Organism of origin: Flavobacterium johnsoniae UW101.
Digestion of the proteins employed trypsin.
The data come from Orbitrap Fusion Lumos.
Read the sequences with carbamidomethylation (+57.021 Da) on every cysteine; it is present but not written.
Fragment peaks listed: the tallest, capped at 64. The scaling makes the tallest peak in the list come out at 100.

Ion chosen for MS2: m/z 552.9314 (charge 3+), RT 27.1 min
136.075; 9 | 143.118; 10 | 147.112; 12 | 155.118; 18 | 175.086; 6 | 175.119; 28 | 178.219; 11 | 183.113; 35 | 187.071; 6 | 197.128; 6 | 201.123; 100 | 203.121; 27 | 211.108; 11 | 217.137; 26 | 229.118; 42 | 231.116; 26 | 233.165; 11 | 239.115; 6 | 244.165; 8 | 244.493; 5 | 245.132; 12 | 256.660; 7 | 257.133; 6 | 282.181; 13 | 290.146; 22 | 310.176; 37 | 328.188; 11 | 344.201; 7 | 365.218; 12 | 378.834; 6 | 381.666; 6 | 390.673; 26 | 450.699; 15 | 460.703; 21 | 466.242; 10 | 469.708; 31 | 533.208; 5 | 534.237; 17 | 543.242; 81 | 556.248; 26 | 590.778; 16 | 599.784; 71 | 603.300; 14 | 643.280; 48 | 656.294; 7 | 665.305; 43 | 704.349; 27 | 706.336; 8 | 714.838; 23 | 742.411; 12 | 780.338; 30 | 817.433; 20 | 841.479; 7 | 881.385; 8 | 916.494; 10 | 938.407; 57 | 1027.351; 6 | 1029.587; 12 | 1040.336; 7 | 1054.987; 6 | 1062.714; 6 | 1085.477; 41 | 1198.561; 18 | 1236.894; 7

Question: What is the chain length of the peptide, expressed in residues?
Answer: Residues: 14.

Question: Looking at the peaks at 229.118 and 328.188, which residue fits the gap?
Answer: Subtraction gives 99.070, which matches the residue mass of valine (V) (99.068).

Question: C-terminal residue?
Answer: Arginine, R.

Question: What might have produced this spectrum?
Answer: EVVMLFGTHSHEDR (high, 99%)

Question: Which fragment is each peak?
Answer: y1 (175.119); y2 (290.146); y4 (556.248); y5 (643.280); y6 (780.338); y6++ (390.673); y7 (881.385); y8 (938.407); y8++ (469.708); y9 (1085.477); y9++ (543.242); y10 (1198.561); y10++ (599.784); y11++ (665.305); y12++ (714.838); b2 (229.118); b3 (328.188); y6-H2O++ (381.666); y8-H2O++ (460.703); y9-H2O++ (534.237); y10-H2O++ (590.778); y11-H2O++ (656.294); b2-H2O (211.108); b3-H2O (310.176); a2 (201.123); internal VM-CO (203.121); internal ML-CO (217.137); internal VM (231.116); internal TH (239.115); internal ML (245.132); internal VML (344.201)
Probable co-eluting peptide: SDKNAIIVITHYQR, charge 3, m/z 553.31; its peaks: y3 (466.242); y4 (603.300); y5 (704.349); b7 (742.411); y6 (817.433); b8 (841.479); y8 (1029.587)